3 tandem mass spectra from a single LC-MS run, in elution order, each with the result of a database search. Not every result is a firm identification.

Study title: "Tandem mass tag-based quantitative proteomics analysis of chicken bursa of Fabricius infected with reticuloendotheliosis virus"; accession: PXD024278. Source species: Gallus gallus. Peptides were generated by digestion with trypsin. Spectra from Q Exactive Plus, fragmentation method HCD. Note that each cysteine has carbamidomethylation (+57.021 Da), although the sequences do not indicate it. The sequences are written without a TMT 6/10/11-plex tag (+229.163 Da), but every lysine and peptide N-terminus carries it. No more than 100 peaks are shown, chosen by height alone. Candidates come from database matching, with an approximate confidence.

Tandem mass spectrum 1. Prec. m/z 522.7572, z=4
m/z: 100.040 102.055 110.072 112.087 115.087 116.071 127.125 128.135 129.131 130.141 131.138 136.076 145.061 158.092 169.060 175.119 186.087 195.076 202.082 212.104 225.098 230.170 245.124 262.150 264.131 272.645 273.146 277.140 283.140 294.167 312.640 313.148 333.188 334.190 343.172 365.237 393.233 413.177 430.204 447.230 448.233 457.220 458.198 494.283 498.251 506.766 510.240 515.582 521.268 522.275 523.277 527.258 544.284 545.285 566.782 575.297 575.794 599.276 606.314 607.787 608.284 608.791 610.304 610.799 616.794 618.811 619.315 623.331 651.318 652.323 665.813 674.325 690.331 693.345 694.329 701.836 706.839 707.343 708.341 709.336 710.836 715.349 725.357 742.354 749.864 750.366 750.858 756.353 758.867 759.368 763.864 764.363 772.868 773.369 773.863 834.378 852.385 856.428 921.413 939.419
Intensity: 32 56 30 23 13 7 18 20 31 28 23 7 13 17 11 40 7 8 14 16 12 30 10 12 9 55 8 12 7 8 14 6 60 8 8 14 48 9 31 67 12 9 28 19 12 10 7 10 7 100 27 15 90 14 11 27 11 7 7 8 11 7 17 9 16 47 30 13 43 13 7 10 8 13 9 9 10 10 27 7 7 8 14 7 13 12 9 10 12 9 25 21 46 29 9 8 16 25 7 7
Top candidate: no reliable match
Precursor neutral mass: 2087.000 Da

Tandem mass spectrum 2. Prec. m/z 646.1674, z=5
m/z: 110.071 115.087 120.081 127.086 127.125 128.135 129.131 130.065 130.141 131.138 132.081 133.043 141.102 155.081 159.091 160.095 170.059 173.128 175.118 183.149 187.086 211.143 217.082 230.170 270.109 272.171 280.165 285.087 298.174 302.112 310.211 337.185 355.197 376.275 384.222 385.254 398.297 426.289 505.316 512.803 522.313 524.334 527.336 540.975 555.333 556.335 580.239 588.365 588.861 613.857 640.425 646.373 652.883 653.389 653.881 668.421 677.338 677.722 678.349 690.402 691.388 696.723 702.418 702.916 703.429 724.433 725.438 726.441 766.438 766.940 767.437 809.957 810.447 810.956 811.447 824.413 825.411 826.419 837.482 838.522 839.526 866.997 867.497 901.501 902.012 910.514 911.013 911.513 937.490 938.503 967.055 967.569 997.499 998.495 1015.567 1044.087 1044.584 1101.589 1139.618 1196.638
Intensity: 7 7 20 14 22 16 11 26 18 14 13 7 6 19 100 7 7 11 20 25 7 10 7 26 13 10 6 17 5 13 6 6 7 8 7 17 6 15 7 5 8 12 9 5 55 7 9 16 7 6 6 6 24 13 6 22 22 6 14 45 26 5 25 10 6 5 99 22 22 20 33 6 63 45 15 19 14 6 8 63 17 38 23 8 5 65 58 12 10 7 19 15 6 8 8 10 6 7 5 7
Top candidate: PVELGLWDGPLSLSEVEQKPAHPLR via the M+1 peak
Match confidence: 0.99
Not ruled out: none
Protein: Phosphatidylethanolamine-binding protein 1 (PEBP1, A0A8V0ZTA5); Precursor neutral mass: 3225.801 Da (M+1 peak)
Assignments:
- 175.118: y(1)
- 385.254: y(3)
- 522.313: y(4)
- 690.402: y(6)
- 524.334: y(7)(2+)
- 588.365: y(8)(2+)
- 652.883: y(9)(2+)
- 702.418: y(10)(2+)
- 810.447: y(12)(2+)
- 866.997: y(13)(2+)
- 910.514: y(14)(2+)
- 967.055: y(15)(2+)
- 1015.567: y(16)(2+)
- 1044.087: y(17)(2+)
- 426.289: b(2)
- 555.333: b(3)
- 668.421: b(4)
- 725.438: b(5)
- 838.522: b(6)
- 1139.618: b(8)
- 1196.638: b(9)
- 901.501: y(14)-H2O(2+)
- 398.297: a(2)
- 527.336: a(3)
- 640.425: a(4)
- 127.086: internal-GP-CO
- 155.081: internal-GP
- 183.149: internal-PL-CO
- 211.143: internal-PL
- 217.082: internal-SE
- 270.109: internal-DGP
- 280.165: internal-PLS-H2O
- 298.174: internal-PLS
- 302.112: internal-WD
- 355.197: internal-GPLS
- 110.071: imm. H
- 159.091: imm. W
- 230.170: cleaved tag
- 127.125: reporter ion
- 128.135: reporter ion
- 129.131: reporter ion
- 130.141: reporter ion
- 131.138: reporter ion
- 160.095: imm. W 13C
- 556.335: b(3) 13C
- 588.861: y(8)(2+) 13C
- 653.389: y(9)(2+) 13C
- 702.916: y(10)(2+) 13C
- 726.441: b(5) 13C
- 810.956: y(12)(2+) 13C
- 839.526: b(6) 13C
- 867.497: y(13)(2+) 13C
- 911.013: y(14)(2+) 13C
- 911.513: y(14)(2+) 13C2
- 1044.584: y(17)(2+) 13C

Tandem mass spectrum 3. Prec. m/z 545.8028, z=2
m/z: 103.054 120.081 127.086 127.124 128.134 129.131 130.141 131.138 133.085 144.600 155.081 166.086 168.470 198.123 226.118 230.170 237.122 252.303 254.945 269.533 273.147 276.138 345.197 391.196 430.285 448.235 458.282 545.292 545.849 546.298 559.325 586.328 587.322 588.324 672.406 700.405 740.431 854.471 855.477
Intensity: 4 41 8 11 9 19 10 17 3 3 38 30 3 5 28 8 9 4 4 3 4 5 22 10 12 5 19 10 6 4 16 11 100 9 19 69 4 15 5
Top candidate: DIELPGAF
Match confidence: 0.99
Not ruled out: none
Mass error: +0.1 ppm; Protein: C11orf54 homolog (C11orf54, A0A8V0Y7M7); Precursor neutral mass: 1089.591 Da
Assignments:
- 166.086: y(1)
- 237.122: y(2)
- 391.196: y(4)
- 345.197: b(1)
- 458.282: b(2)
- 587.322: b(3)
- 700.405: b(4)
- 854.471: b(6)
- 430.285: a(2)
- 559.325: a(3)
- 672.406: a(4)
- 127.086: internal-PG-CO
- 155.081: internal-PG
- 226.118: internal-PGA
- 120.081: imm. F
- 230.170: cleaved tag
- 127.124: reporter ion
- 128.134: reporter ion
- 129.131: reporter ion
- 130.141: reporter ion
- 131.138: reporter ion
- 588.324: b(3) 13C
- 855.477: b(6) 13C